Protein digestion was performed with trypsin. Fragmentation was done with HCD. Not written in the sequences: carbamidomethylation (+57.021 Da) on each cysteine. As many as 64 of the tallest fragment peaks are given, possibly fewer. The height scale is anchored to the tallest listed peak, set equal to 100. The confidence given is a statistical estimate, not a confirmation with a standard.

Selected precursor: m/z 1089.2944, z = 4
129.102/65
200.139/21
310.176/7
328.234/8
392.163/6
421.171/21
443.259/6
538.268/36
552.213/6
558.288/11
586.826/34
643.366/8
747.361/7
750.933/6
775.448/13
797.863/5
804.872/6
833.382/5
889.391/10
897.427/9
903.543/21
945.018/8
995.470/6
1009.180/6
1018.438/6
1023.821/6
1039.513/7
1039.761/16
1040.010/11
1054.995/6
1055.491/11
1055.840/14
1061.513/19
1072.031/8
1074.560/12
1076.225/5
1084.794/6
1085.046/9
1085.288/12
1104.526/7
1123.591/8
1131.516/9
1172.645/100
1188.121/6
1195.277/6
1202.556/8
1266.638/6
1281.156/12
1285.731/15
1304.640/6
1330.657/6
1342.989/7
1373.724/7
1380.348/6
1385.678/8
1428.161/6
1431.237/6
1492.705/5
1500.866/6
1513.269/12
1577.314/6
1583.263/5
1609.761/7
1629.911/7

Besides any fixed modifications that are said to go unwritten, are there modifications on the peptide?
No reportable modification.

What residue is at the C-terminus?
Arginine, i.e. R.

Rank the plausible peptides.
1) AKKDDTDDEIAKYDGKWEVEEMKESKLPGDKGLVLMSR	very strong

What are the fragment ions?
{"1172.645": "y11", "586.826": "y11++", "903.543": "y8", "200.139": "b2", "1061.513": "b27+++", "1039.761": "y36++++ M+1", "1285.731": "y12", "775.448": "y7", "1085.288": "p-NH3++++ M+1", "1281.156": "y22++", "1040.010": "y36++++ M+2", "558.288": "b5", "1055.491": "b18++ M+1", "889.391": "b8", "1085.046": "p-NH3++++", "897.427": "b16++", "1131.516": "b10", "643.366": "y12++", "1123.591": "y20++", "1202.556": "b11", "1385.678": "y36+++", "945.018": "y17++", "328.234": "b3", "1104.526": "b19++", "1373.724": "y24++", "1039.513": "y36++++", "1629.911": "y15", "1342.989": "y35+++", "747.361": "b13++", "1084.794": "p-H2O++++", "1023.821": "b26+++", "804.872": "b14++", "750.933": "y14++", "1018.438": "b9", "1500.866": "y14", "1330.657": "b12", "1304.640": "y34+++", "1188.121": "y21++", "443.259": "b4", "1431.237": "y25++", "1054.995": "b18++", "1583.263": "b27-NH3++", "833.382": "b15++"}